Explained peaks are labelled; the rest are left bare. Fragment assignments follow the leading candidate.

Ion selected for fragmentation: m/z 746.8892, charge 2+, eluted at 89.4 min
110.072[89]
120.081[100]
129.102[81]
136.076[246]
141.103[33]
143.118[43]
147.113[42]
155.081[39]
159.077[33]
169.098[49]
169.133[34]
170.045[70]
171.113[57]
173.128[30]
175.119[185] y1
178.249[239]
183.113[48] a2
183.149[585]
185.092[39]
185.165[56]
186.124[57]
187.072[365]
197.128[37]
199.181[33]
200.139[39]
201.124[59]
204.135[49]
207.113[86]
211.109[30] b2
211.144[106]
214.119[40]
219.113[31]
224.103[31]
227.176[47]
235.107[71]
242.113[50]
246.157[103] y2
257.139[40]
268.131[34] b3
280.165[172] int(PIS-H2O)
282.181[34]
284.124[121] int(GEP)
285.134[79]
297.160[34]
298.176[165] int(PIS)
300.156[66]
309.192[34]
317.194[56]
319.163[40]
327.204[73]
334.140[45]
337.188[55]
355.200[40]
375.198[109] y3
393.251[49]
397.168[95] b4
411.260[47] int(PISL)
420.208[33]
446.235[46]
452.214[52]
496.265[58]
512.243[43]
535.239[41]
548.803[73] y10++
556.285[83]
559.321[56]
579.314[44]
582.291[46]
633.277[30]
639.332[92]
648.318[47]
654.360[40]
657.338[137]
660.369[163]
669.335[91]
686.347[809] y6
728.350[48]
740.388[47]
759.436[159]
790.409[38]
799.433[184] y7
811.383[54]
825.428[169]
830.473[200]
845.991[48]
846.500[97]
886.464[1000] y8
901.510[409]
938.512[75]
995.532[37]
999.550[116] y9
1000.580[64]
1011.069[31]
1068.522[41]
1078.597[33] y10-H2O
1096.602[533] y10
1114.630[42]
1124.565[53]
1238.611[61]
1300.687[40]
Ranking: {"[Gln->pyro-Glu]-QVGEPISLPVDEAR": "99%"}
Modifications: cyclisation to pyroglutamate on the N-terminus
Molecular formula: C65H105N17O23
Calculated mass: 1491.7569 Da
Mass error: +4.6 ppm
Bonds covered: 10 of 13
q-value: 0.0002
Protein's organism: Moorella thermoacetica
Precursor neutral mass: 1491.764 Da
Residues the ladder does not order: Q1-V2, P9-D11

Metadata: The sample originates from Moorella thermoacetica ATCC 39073. Sample conditions: strain: ATCC 39073. Cleavage enzyme: trypsin. Setup: Orbitrap Fusion Lumos, HCD.